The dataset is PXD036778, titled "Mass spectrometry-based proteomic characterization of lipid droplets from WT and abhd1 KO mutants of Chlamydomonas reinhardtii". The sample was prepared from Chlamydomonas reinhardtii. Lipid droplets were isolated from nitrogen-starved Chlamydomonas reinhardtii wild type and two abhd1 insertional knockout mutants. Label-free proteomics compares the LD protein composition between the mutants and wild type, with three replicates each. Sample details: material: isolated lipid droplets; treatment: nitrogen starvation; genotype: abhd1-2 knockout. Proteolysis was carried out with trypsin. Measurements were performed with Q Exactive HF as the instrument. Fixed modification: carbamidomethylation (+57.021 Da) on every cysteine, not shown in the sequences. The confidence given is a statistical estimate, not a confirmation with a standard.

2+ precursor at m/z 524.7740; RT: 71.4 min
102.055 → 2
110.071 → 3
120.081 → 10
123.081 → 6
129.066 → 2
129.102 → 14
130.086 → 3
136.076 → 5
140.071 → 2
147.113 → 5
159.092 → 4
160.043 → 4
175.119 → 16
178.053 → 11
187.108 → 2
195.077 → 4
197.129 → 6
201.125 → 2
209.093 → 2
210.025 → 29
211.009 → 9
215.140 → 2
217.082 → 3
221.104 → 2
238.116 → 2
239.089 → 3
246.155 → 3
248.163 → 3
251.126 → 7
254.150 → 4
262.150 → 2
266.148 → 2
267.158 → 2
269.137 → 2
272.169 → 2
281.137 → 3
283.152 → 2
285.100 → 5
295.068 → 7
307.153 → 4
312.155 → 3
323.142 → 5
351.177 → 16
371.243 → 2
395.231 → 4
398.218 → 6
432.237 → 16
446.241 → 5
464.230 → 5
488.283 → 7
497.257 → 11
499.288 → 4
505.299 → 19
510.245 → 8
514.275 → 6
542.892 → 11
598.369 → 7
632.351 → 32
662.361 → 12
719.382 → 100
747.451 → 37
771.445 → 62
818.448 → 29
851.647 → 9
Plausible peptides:
* ETVSSLWAR: 99%
Modified residues: none; Chemical formula: C46H73N13O15; Theoretical neutral mass: 1047.5349 Da; Matched intensity: 33%; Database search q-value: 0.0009; Protein: AIG1-type G domain-containing protein (CHLRE_17g734300v5, A0A2K3CR90); Organism: Chlamydomonas reinhardtii; Precursor neutral mass: 1047.533 Da; Stretches of unproven order: E1-T2, S5-L6
Peak identities: 175.119 y1 | 246.155 y2 | 432.237 y3 | 632.351 y5 | 719.382 y6 | 818.448 y7 | 312.155 b3-H2O | 102.055 a1 | 159.092 Imm-W